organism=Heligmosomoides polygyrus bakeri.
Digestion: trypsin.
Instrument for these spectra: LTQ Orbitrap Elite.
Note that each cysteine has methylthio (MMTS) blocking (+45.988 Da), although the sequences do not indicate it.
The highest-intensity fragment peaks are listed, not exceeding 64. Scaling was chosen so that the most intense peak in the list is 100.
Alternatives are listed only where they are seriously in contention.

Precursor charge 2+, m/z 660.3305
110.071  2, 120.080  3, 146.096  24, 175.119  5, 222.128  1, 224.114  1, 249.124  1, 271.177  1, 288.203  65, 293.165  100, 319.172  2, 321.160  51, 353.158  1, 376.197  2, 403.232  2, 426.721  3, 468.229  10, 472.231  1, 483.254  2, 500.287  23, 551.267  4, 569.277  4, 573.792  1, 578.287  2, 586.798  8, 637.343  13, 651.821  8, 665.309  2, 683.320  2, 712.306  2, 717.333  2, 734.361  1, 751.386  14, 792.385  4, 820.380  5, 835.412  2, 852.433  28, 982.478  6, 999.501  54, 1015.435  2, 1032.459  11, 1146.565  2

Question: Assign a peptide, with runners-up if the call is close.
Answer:
#1 [+26.0157]-FFFTNHPDLR [90%]

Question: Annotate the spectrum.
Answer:
175.12: y1
288.20: y2
403.23: y3
500.29: y4
637.34: y5
319.17: y5(2+)
751.39: y6
376.20: y6(2+)
852.43: y7
426.72: y7(2+)
999.50: y8
1146.57: y9
573.79: y9(2+)
321.16: b2
468.23: b3
569.28: b4
683.32: b5
820.38: b6
1032.46: b8
271.18: y2-17
483.25: y4-17
734.36: y6-17
835.41: y7-17
982.48: y8-17
551.27: b4-18
665.31: b5-18
1015.44: b8-17
146.10: a1
293.17: a2
792.39: a6
651.82: precursor-17(2+)
249.12: internal FT
353.16: internal TNH
110.07: imm. H
120.08: imm. F

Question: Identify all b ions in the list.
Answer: b2, b3, b4, b5, b6 and b8.

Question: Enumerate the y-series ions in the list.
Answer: y1, y2, y3, y4, y5, y6, y7, y8 and y9.